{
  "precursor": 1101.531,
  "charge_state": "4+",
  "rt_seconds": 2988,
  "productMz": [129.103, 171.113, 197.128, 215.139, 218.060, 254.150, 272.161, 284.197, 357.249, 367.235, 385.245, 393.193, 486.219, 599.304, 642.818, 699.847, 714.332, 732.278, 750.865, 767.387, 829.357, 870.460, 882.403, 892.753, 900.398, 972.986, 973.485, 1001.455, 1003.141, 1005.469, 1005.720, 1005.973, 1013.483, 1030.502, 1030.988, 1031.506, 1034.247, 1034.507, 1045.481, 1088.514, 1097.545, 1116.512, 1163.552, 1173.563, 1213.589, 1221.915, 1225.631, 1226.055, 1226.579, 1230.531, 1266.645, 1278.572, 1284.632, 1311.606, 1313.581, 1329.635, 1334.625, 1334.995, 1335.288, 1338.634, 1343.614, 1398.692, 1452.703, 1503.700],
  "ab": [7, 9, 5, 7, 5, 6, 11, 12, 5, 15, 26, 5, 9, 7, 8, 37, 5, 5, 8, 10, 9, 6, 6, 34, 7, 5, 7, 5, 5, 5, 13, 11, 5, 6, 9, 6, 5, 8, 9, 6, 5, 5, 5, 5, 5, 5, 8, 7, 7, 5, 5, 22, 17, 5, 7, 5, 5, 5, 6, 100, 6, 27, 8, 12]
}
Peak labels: 393.193 -> y3 | 767.387 -> y6 | 1045.481 -> y8 | 1173.563 -> y9 | 1398.692 -> y11 | 699.847 -> y11++ | 972.986 -> y16++ | 1030.502 -> y17++ | 1338.634 -> y22++ | 892.753 -> y22+++ | 1503.700 -> y25++ | 171.113 -> b2 | 284.197 -> b3 | 385.245 -> b4 | 870.460 -> b9 | 1213.589 -> b12 | 1284.632 -> b13 | 1329.635 -> y22-H2O++ | 367.235 -> b4-H2O | 357.249 -> a4 | 197.128 -> LT-H2O internal | 215.139 -> LT internal | 218.060 -> CN internal | 254.150 -> GLT-H2O internal | 272.161 -> GLT internal | 486.219 -> PSTAE internal | 599.304 -> PSTAEI internal | 973.485 -> y16++ iso1
Sequence: LGLTPSTAEIDDAICNIPEFQDDKGVFDPQKYDNFISMR [0.90]
Molecular formula: C194H296N48O65S2 | Calculated monoisotopic mass: 4402.0774 Da | Share of listed intensity explained: 62% | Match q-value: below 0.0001 | From protein: Uncharacterized protein (Amuc_1599, B2ULN2) | Position in protein: 118-156 | Species: Akkermansia muciniphila | Precursor neutral mass: 4402.095 Da

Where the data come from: Species sampled: Akkermansia muciniphila ATCC BAA-835. Sample conditions: strain: MucT (ATCC BAA-835); material: cells; medium: basal medium; treatment: vehicle control; time: 21 h. Digestion protease: trypsin. Recorded with HCD fragmentation (instrument: Orbitrap Exploris 480).